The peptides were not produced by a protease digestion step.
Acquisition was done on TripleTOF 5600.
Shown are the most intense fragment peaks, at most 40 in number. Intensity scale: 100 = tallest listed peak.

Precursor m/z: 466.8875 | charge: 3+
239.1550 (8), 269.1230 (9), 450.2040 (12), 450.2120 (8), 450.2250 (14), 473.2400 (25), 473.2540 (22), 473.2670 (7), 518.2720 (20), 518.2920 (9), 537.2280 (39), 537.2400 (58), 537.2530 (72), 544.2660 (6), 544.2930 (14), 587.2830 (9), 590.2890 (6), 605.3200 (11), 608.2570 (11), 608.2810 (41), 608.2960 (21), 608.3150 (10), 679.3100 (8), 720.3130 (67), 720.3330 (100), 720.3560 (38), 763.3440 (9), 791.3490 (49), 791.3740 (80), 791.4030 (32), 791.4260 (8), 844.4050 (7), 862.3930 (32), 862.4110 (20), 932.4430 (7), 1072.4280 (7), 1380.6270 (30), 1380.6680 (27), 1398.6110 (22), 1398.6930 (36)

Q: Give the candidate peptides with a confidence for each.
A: VRFDSDAASQRM[Oxidation] [0.99]

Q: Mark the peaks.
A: b6 720.33, b7 791.37, y4 537.24, y5 608.28, y4-CH4SO 473.24, b11-H2O^2+ 608.30, b4 518.27, b8 862.41, b5 605.32, y4^2+ 269.12, b5-H2O 587.28, b2-NH3 239.16, y3 450.21, y6 679.31, b8-H2O 844.41, b9-NH3 932.44, y5-H2O 590.29